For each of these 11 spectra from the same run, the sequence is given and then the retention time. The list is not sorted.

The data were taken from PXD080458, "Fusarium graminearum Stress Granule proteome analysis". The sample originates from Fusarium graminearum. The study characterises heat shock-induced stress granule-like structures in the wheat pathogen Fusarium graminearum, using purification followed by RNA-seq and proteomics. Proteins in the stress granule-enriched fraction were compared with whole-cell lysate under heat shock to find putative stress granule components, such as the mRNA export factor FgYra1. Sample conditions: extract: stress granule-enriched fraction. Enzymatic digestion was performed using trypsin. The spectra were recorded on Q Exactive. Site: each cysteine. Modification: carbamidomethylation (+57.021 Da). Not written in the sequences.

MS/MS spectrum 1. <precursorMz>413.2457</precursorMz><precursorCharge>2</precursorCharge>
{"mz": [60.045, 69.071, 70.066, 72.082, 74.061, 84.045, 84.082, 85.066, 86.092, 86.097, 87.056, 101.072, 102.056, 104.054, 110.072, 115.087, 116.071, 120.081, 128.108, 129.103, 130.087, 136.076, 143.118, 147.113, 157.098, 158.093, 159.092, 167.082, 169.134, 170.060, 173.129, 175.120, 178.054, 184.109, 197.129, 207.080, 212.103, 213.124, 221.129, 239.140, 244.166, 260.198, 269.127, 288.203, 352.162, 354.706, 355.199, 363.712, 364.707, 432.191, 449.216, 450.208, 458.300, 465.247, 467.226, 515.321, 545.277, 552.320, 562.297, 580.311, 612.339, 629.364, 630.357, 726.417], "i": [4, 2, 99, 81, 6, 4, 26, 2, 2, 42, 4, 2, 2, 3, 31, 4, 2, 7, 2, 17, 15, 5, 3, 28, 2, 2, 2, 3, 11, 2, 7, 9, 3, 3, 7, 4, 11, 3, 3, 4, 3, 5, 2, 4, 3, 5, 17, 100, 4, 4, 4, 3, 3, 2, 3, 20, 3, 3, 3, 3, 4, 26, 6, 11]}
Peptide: VPNGPTIK [0.99]
Fragment annotation: 147.113: y1 | 260.198: y2 | 458.300: y4 | 515.321: y5 | 629.364: y6 | 726.417: y7 | 363.712: y7^2 | 197.129: b2 | 465.247: b5 | 129.103: y1-H2O | 130.087: y1-NH3 | 612.339: y6-NH3 | 354.706: y7-H2O^2 | 355.199: y7-NH3^2 | 169.134: a2 | 184.109: internal PN-CO | 212.103: internal PN | 269.127: internal PNG | 467.226: internal PNGPT | 580.311: internal PNGPTI | 70.066: P immonium | 72.082: V immonium | 74.061: T immonium | 84.082: K-NH3 immonium | 86.097: L/I immonium | 87.056: N immonium
Retention time: 20.3 min

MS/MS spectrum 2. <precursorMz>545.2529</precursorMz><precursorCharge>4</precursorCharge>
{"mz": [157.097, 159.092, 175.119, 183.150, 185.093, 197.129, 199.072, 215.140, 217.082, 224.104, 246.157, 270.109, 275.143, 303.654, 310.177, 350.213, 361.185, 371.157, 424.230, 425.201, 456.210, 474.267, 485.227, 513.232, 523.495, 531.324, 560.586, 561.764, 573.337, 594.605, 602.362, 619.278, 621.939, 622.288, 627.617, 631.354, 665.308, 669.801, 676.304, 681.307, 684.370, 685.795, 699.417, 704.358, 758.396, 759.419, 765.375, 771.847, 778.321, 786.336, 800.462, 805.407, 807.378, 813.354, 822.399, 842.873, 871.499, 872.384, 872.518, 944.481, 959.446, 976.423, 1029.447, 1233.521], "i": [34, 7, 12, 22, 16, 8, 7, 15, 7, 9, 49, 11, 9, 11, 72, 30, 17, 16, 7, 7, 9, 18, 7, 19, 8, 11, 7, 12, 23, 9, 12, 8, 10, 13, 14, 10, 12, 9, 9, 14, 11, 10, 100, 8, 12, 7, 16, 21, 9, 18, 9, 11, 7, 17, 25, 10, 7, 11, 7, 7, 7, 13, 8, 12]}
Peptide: SPISNHGFTDYHGPKDDYK [0.99]
Fragment annotation: 310.177: y2 | 425.201: y3 | 765.375: y6 | 822.399: y7 | 959.446: y8 | 561.764: y9^2 | 619.278: y10^2 | 669.801: y11^2 | 771.847: y13^2 | 560.586: y14^3 | 627.617: y16^3 | 665.308: y17^3 | 523.495: y18^4 | 185.093: b2 | 676.304: b7-NH3 | 157.097: a2 | 456.210: internal PKDD
Retention time: 26.2 min

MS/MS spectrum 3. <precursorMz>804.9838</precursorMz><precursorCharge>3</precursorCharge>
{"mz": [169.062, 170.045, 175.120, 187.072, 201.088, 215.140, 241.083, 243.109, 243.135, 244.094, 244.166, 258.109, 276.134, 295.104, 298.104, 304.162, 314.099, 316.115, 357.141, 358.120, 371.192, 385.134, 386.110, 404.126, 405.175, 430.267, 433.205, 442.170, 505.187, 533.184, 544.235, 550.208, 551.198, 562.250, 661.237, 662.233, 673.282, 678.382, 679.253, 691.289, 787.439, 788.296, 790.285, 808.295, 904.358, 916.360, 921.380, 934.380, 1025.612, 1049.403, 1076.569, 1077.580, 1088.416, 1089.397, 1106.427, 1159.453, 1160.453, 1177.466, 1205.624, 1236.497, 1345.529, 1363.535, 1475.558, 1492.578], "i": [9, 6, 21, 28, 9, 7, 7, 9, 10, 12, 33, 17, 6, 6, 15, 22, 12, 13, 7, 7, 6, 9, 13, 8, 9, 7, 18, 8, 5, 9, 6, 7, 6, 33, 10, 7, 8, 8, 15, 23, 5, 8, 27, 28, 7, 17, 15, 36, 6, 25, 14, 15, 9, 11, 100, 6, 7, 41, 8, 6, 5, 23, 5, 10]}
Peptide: EGGCFQEIEGEAGDENEEEER [0.99]
Fragment annotation: 175.120: y1 | 304.162: y2 | 433.205: y3 | 562.250: y4 | 691.289: y5 | 934.380: y7 | 1049.403: y8 | 1106.427: y9 | 1177.466: y10 | 1363.535: y12 | 1492.578: y13 | 187.072: b2 | 244.094: b3 | 404.126: b4 | 551.198: b5 | 679.253: b6 | 808.295: b7 | 921.380: b8 | 1236.497: b11 | 544.235: y4-H2O | 673.282: y5-H2O | 916.360: y7-H2O | 1088.416: y9-H2O | 1089.397: y9-NH3 | 1159.453: y10-H2O | 1345.529: y12-H2O | 1475.558: y13-NH3 | 169.062: b2-H2O | 533.184: b5-H2O | 661.237: b6-H2O | 662.233: b6-NH3 | 790.285: b7-H2O | 904.358: b8-NH3 | 201.088: internal EA | 215.140: internal EI-CO | 243.135: internal EI | 258.109: internal QE | 276.134: internal FQ | 298.104: internal EGE-H2O | 316.115: internal EGE | 371.192: internal QEI | 405.175: internal FQE | 1160.453: y10-H2O 13C
Retention time: 34.2 min

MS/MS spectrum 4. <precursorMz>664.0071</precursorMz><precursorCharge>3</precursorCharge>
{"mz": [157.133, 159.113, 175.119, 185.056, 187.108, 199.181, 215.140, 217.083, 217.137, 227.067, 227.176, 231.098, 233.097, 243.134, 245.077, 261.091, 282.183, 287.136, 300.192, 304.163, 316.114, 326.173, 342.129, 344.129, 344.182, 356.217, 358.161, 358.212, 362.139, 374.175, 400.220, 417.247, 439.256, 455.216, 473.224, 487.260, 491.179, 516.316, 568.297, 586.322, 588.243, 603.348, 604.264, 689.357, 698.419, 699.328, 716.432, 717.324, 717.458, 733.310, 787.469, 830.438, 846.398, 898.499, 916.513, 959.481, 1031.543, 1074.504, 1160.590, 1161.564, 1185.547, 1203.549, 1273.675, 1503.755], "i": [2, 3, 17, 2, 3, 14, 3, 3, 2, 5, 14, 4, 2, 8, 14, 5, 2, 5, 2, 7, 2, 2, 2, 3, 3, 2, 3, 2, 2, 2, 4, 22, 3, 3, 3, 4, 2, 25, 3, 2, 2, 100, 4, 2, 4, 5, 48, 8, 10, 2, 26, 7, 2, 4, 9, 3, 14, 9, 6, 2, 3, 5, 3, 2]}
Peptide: LLMETELEDEALSVLER [0.99]
Fragment annotation: 175.119: y1 | 304.163: y2 | 417.247: y3 | 516.316: y4 | 603.348: y5 | 716.432: y6 | 787.469: y7 | 916.513: y8 | 1031.543: y9 | 1160.590: y10 | 1273.675: y11 | 1503.755: y13 | 227.176: b2 | 487.260: b4 | 830.438: b7 | 959.481: b8 | 1074.504: b9 | 1203.549: b10 | 287.136: y2-NH3 | 400.220: y3-NH3 | 586.322: y5-NH3 | 698.419: y6-H2O | 898.499: y8-H2O | 1185.547: b10-H2O | 199.181: a2 | 159.113: internal SV-CO | 187.108: internal SV | 215.140: internal EL-CO | 217.083: internal ED-CO | 227.067: internal ED-H2O | 231.098: internal ET | 233.097: internal ME-CO | 243.134: internal EL | 245.077: internal ED | 261.091: internal ME | 282.183: internal LSV-H2O | 300.192: internal LSV | 316.114: internal DEA | 326.173: internal TEL-H2O | 344.129: internal MET-H2O | 344.182: internal TEL | 358.161: internal LED | 362.139: internal MET | 374.175: internal LME | 473.224: internal ETEL | 491.179: internal METE
Retention time: 71.8 min

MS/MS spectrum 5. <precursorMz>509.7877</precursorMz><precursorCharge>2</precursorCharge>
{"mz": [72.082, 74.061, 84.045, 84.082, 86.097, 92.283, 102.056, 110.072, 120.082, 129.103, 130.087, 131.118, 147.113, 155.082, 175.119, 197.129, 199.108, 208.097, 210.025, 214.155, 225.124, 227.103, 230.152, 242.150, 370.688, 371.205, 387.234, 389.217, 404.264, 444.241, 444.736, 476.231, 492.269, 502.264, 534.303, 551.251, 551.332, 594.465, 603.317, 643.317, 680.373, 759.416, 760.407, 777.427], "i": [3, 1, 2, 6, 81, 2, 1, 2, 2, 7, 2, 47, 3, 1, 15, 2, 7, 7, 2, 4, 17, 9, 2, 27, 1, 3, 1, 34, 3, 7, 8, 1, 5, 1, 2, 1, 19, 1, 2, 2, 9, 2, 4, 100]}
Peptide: LQPEFTKR [0.99]
Fragment annotation: 175.119: y1 | 404.264: y3 | 551.332: y4 | 680.373: y5 | 777.427: y6 | 389.217: y6^2 | 242.150: b2 | 387.234: y3-NH3 | 534.303: y4-NH3 | 759.416: y6-H2O | 760.407: y6-NH3 | 444.241: y7-H2O^2 | 444.736: y7-NH3^2 | 225.124: b2-NH3 | 214.155: a2 | 199.108: internal PE-CO | 227.103: internal PE | 230.152: internal TK | 603.317: internal PEFTK | 74.061: T immonium | 84.045: E-H2O immonium | 84.082: K-NH3 immonium | 86.097: L/I immonium | 102.056: E immonium | 120.082: F immonium
Retention time: 20.8 min

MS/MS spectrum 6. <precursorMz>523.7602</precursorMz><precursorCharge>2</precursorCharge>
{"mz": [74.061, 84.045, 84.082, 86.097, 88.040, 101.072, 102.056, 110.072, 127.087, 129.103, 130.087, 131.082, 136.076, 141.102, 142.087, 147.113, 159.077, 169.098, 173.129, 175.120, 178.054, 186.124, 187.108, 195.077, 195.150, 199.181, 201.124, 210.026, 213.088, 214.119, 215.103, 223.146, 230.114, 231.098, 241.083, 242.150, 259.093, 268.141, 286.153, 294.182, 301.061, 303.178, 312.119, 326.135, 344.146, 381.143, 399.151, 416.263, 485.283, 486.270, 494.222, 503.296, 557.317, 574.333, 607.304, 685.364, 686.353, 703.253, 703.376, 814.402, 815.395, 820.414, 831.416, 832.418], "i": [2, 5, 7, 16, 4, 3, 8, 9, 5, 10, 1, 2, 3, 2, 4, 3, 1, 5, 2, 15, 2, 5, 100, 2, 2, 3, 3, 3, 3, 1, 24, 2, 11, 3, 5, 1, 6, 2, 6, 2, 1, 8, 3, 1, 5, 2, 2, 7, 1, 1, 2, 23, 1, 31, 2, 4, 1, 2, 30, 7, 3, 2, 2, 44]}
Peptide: DVEEASLQR [0.99]
Fragment annotation: 175.120: y1 | 303.178: y2 | 416.263: y3 | 503.296: y4 | 574.333: y5 | 703.376: y6 | 832.418: y7 | 215.103: b2 | 344.146: b3 | 286.153: y2-NH3 | 485.283: y4-H2O | 486.270: y4-NH3 | 685.364: y6-H2O | 686.353: y6-NH3 | 814.402: y7-H2O | 815.395: y7-NH3 | 326.135: b3-H2O | 88.040: a1 | 187.108: a2 | 131.082: internal AS-CO | 159.077: internal AS | 173.129: internal SL-CO | 201.124: internal SL | 231.098: internal EE-CO | 241.083: internal EE-H2O | 242.150: internal LQ | 259.093: internal EE | 84.045: E-H2O immonium | 86.097: L/I immonium | 101.072: Q immonium | 102.056: E immonium
Retention time: 21.1 min

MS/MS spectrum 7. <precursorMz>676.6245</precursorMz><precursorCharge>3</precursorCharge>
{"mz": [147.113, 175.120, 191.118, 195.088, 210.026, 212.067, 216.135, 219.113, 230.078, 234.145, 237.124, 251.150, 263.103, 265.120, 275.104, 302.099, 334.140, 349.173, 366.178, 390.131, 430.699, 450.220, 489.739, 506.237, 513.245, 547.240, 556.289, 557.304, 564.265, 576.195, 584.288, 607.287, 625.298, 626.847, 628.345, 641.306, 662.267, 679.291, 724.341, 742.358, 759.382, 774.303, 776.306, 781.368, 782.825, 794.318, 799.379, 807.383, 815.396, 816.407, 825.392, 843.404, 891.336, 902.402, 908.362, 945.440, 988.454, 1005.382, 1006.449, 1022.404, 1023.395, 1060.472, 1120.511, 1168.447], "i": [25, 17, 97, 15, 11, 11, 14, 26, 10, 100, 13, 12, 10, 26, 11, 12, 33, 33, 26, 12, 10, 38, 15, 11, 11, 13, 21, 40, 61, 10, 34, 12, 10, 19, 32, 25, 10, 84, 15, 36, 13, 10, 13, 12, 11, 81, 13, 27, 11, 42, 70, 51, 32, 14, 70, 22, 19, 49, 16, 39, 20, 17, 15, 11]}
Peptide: AFDLHGTTYNNDDNTDSK [0.99]
Fragment annotation: 147.113: y1 | 234.145: y2 | 349.173: y3 | 450.220: y4 | 564.265: y5 | 679.291: y6 | 794.318: y7 | 908.362: y8 | 1022.404: y9 | 219.113: b2 | 334.140: b3 | 584.288: b5 | 641.306: b6 | 742.358: b7 | 843.404: b8 | 1120.511: b10 | 216.135: y2-H2O | 547.240: y5-NH3 | 662.267: y6-NH3 | 776.306: y7-H2O | 891.336: y8-NH3 | 1005.382: y9-NH3 | 1168.447: y10-NH3 | 724.341: b7-H2O | 825.392: b8-H2O | 988.454: b9-H2O | 191.118: a2 | 556.289: a5 | 195.088: internal HG | 230.078: internal ND | 237.124: internal TY-CO | 251.150: internal LH | 263.103: internal FD | 265.120: internal TY | 366.178: internal DLH | 513.245: internal FDLH
Retention time: 28.0 min

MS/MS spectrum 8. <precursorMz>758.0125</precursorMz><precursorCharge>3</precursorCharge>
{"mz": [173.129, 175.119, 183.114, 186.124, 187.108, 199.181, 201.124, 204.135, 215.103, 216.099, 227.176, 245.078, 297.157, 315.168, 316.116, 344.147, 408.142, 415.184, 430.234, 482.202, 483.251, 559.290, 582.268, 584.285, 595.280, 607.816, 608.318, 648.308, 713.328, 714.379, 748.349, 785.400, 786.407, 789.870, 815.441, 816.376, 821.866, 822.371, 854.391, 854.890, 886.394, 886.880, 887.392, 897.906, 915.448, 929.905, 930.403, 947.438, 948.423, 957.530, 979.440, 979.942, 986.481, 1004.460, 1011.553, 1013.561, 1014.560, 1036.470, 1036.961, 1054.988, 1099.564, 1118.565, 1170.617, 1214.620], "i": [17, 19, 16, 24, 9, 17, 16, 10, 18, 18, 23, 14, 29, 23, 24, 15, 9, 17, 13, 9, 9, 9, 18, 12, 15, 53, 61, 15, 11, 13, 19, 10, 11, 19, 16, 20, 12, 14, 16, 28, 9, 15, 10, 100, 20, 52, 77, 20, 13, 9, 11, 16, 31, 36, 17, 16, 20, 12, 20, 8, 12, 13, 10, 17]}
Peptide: VTNVSEM[Oxidation]AEEAELRDMFER [0.99]
Fragment annotation: 175.119: y1 | 582.268: y4 | 648.308: y10^2 | 748.349: y12^2 | 821.866: y13^2 | 886.394: y14^2 | 929.905: y15^2 | 979.440: y16^2 | 1036.470: y17^2 | 201.124: b2 | 315.168: b3 | 789.870: y13-CH4SO^2 | 854.391: y14-CH4SO^2 | 897.906: y15-CH4SO^2 | 947.438: y16-CH4SO^2 | 1004.460: y17-CH4SO^2 | 183.114: b2-H2O | 297.157: b3-H2O | 173.129: a2 | 822.371: y13^2 13C | 854.890: y14-CH4SO^2 13C | 930.403: y15^2 13C | 979.942: y16^2 13C
Another precursor seems to contribute: VDEALAVYDEYVK, 2+, precursor 757.38. Ions: 215.103: b2 | 344.147: b3 | 415.184: b4 | 816.376: y6 | 915.448: y7 | 986.481: y8 | 1099.564: y9
Retention time: 48.9 min

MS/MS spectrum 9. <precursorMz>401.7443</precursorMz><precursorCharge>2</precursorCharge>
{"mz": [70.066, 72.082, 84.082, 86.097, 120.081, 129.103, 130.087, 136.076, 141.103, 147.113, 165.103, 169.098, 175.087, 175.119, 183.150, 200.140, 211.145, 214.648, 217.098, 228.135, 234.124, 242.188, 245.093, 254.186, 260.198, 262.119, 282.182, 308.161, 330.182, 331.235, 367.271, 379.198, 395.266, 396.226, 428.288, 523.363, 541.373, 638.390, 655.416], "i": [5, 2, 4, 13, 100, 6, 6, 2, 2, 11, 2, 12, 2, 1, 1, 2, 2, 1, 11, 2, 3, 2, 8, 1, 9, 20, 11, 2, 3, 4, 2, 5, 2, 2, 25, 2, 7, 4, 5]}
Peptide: FNLPAIK [0.99]
Fragment annotation: 147.113: y1 | 260.198: y2 | 331.235: y3 | 428.288: y4 | 214.648: y4^2 | 541.373: y5 | 655.416: y6 | 262.119: b2 | 129.103: y1-H2O | 130.087: y1-NH3 | 242.188: y2-H2O | 638.390: y6-NH3 | 245.093: b2-NH3 | 234.124: a2 | 141.103: internal PA-CO | 169.098: internal PA | 183.150: internal LP-CO | 200.140: internal NL-CO | 211.145: internal LP | 228.135: internal NL | 282.182: internal LPA | 395.266: internal LPAI | 396.226: internal NLPA | 70.066: P immonium | 84.082: K-NH3 immonium | 86.097: L/I immonium | 120.081: F immonium
Retention time: 43.4 min

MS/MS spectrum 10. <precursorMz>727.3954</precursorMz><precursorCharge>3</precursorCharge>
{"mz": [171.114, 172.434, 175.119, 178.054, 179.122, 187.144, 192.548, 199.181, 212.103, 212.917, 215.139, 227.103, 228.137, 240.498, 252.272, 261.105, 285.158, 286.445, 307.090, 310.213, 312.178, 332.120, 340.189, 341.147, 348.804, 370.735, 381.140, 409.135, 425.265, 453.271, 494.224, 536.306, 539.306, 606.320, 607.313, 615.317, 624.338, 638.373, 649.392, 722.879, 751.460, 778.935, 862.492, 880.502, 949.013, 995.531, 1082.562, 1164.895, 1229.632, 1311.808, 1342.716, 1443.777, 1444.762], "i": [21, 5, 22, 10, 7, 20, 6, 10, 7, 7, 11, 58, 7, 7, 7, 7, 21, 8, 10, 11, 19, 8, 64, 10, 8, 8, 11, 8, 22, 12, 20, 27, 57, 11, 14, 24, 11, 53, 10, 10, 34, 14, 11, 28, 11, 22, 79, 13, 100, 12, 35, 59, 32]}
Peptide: LGNPELITIFSDELVNLHR [0.99]
Fragment annotation: 175.119: y1 | 312.178: y2 | 425.265: y3 | 539.306: y4 | 638.373: y5 | 751.460: y6 | 880.502: y7 | 995.531: y8 | 1082.562: y9 | 1229.632: y10 | 615.317: y10^2 | 1342.716: y11 | 778.935: y13^2 | 171.114: b2 | 285.158: b3 | 624.338: b6 | 862.492: y7-H2O | 494.224: b5-NH3 | 607.313: b6-NH3 | 187.144: internal IT-CO | 212.103: internal NP | 215.139: internal IT | 227.103: internal PE | 228.137: internal NL | 340.189: internal PEL | 341.147: internal NPE | 453.271: internal PELI
Retention time: 69.8 min

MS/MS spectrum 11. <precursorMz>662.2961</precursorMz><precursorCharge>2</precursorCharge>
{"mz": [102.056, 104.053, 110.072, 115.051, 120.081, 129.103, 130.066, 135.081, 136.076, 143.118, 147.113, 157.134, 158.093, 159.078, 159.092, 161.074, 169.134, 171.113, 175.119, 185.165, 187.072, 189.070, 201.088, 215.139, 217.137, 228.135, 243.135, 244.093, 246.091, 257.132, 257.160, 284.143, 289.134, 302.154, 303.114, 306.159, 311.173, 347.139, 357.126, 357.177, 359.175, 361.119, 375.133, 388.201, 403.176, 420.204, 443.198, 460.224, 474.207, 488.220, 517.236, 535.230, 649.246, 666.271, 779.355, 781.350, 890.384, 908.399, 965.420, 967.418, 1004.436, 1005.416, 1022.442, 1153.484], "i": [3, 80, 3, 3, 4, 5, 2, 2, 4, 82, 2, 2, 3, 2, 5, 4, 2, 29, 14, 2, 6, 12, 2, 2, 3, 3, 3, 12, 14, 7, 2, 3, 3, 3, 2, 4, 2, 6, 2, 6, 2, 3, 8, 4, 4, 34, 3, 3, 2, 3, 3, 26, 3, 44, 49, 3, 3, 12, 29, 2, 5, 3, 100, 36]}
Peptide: GIMGGELMDNMR [0.99]
Fragment annotation: 175.119: y1 | 306.159: y2 | 420.204: y3 | 535.230: y4 | 666.271: y5 | 779.355: y6 | 908.399: y7 | 965.420: y8 | 1022.442: y9 | 1153.484: y10 | 171.113: b2 | 302.154: b3 | 359.175: b4 | 158.093: y1-NH3 | 289.134: y2-NH3 | 403.176: y3-NH3 | 649.246: y5-NH3 | 890.384: y7-H2O | 474.207: y8-H2O^2 | 1004.436: y9-H2O | 1005.416: y9-NH3 | 284.143: b3-H2O | 143.118: a2 | 115.051: internal GG | 159.078: internal GE-CO | 161.074: internal MG-CO | 187.072: internal GE | 189.070: internal MG | 215.139: internal EL-CO | 243.135: internal EL | 244.093: internal GGE | 246.091: internal NM | 357.177: internal GGEL | 361.119: internal MDN | 375.133: internal MGGE | 102.056: E immonium | 104.053: M immonium
Retention time: 44.7 min